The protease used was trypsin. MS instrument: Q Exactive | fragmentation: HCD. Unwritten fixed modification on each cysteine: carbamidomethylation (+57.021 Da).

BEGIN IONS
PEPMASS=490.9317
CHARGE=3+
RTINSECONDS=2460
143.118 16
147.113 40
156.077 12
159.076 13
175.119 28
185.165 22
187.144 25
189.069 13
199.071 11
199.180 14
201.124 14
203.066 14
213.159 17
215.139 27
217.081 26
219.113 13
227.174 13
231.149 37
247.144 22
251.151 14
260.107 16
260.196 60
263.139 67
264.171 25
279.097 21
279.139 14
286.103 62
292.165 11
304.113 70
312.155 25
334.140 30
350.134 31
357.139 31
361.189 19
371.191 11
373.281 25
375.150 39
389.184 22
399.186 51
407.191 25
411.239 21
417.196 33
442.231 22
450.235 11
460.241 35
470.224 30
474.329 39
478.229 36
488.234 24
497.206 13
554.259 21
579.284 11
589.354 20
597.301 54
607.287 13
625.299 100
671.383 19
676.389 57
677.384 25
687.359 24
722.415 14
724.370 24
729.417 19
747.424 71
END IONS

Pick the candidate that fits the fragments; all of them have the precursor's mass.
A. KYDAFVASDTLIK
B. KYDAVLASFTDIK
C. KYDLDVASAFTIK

A fits best. Matches among the b and y ions: 13 for A, 5 for B and 4 for C.

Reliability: 0.99
Assignments: y1 147.113, y2 260.196, y3 373.281, y3^2+ 187.144, y4 474.329, y5 589.354, y6 676.389, y7 747.424, b2 292.165, b3 407.191, b4 478.229, b5 625.299, b6 724.370, y7-H2O 729.417, b3-H2O 389.184, b5-H2O 607.287, b11-H2O^2+ 597.301, a2 264.171, a4 450.235, SDT-H2O internal 286.103, SDT internal 304.113, DAF internal 334.140, YDA internal 350.134, ASDT internal 375.150, SDTL internal 417.196, YDAF internal 497.206